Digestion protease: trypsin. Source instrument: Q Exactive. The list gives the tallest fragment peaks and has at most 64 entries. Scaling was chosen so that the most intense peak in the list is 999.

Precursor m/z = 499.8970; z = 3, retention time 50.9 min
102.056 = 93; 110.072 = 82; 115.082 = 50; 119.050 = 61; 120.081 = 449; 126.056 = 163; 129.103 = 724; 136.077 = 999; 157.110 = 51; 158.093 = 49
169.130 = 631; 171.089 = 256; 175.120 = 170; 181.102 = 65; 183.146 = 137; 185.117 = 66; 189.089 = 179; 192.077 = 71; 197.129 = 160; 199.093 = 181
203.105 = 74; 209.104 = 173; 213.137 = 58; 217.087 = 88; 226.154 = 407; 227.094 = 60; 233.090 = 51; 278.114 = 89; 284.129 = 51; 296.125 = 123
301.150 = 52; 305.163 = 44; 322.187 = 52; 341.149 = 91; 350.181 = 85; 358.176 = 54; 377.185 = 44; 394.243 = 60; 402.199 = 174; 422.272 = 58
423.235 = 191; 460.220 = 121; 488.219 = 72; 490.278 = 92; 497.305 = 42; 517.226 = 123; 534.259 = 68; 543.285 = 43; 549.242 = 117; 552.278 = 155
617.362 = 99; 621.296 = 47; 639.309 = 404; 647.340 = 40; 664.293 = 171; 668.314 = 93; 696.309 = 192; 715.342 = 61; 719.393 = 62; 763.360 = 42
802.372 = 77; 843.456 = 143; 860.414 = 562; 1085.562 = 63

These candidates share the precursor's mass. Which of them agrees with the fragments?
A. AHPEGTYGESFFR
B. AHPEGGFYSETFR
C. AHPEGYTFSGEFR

B = AHPEGGFYSETFR.

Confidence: almost certain, 99%
Explained peaks:
imm. E	102.056
imm. H	110.072
imm. F	120.081
imm. Y	136.077
y1-H2O	157.110
y1-NH3	158.093
y1	175.120
b2	209.104
y2-NH3	305.163
y2	322.187
y3	423.235
b6	549.242
y4	552.278
y5-H2O	621.296
y5	639.309
a7	668.314
b7	696.309
y6	802.372